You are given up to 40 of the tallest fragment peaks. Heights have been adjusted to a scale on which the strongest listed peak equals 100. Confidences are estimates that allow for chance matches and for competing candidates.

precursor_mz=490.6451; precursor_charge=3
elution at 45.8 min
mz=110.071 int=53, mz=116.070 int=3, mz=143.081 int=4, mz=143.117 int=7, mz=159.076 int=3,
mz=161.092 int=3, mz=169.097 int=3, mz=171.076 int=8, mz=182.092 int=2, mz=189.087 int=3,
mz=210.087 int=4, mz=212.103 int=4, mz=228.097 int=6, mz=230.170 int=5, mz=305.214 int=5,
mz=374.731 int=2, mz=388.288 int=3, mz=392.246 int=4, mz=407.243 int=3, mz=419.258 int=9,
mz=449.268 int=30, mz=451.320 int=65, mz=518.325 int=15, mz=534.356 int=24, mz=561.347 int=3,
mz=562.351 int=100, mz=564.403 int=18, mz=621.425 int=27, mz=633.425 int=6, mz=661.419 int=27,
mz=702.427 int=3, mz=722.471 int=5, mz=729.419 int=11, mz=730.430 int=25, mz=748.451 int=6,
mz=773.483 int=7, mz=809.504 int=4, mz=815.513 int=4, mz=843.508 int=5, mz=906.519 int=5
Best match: [TMTpro]-SGLVSTGLK[TMTpro]
ID confidence: secure
Mods: a TMTpro tag on the N-terminus and a TMTpro tag on K9 | Elemental formula: C53[13C]14H118N12[15N]4O19 | Monoisotopic mass: 1468.9110 Da | Cleavages seen: 8 of 8 | Source protein: Elongation factor 2 (EEF2, P13639) | Location: 418-426 | Precursor neutral mass: 1468.913 Da | Order not shown by the fragments: none
Fragment assignments:
mz=110.071 int=53 ?, mz=116.070 int=3 ?, mz=143.081 int=4 ?, mz=143.117 int=7 ?, mz=159.076 int=3 int TG,
mz=161.092 int=3 int ST-28, mz=169.097 int=3 ?, mz=171.076 int=8 int ST-18, mz=182.092 int=2 ?, mz=189.087 int=3 int ST,
mz=210.087 int=4 ?, mz=212.103 int=4 ?, mz=228.097 int=6 ?, mz=230.170 int=5 ?, mz=305.214 int=5 cleaved tag,
mz=374.731 int=2 ?, mz=388.288 int=3 ?, mz=392.246 int=4 b1, mz=407.243 int=3 ?, mz=419.258 int=9 ?,
mz=449.268 int=30 b2, mz=451.320 int=65 y1, mz=518.325 int=15 ?, mz=534.356 int=24 a3, mz=561.347 int=3 ?,
mz=562.351 int=100 b3, mz=564.403 int=18 y2, mz=621.425 int=27 y3, mz=633.425 int=6 a4, mz=661.419 int=27 b4,
mz=702.427 int=3 ?, mz=722.471 int=5 y4, mz=729.419 int=11 ?, mz=730.430 int=25 ?, mz=748.451 int=6 b5,
mz=773.483 int=7 ?, mz=809.504 int=4 y5, mz=815.513 int=4 ?, mz=843.508 int=5 ?, mz=906.519 int=5 b7

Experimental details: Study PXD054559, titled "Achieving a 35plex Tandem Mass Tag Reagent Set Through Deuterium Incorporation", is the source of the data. Source species: Homo sapiens. The sample: material: cells. Digestion protease: trypsin. Fragmentation used: HCD.